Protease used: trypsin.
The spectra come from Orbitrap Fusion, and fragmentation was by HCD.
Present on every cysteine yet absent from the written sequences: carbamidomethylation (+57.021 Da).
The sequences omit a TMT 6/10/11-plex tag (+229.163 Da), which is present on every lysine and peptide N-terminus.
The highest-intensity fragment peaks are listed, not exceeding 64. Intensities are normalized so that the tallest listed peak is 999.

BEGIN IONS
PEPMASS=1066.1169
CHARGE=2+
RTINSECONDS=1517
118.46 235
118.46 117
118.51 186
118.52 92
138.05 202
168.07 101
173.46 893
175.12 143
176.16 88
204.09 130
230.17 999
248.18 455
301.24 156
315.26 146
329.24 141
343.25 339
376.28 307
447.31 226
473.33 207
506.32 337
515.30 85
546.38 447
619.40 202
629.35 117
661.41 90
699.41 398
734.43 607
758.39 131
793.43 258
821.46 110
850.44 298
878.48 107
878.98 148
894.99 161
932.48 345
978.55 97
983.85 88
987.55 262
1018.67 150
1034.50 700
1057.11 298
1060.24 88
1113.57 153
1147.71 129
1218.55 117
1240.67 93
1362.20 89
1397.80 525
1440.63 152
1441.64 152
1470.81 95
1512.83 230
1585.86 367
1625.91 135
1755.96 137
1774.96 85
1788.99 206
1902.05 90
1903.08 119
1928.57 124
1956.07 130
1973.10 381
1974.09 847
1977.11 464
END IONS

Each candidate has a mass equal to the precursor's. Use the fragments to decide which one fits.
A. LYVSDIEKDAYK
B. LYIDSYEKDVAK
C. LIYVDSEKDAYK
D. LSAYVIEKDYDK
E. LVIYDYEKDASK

The answer is LYIDSYEKDVAK, option B. The b and y ions that match come to 8 for A, 23 for B, 8 for C, 7 for D and 6 for E.

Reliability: 99%
Fragment annotation:
376.28	y1
447.31	y2
546.38	y3
661.41	y4
1018.67	y5
1147.71	y6
1397.80	y8
699.41	y8++
1512.83	y9
1625.91	y10
1788.99	y11
894.99	y11++
343.25	b1
506.32	b2
619.40	b3
734.43	b4
821.46	b5
1113.57	b7
1470.81	b8
1585.86	b9
793.43	b9++
1755.96	b11
878.48	b11++
315.26	a1
1057.11	parent-H2O++
230.17	whole tag
878.98	b11++ isotope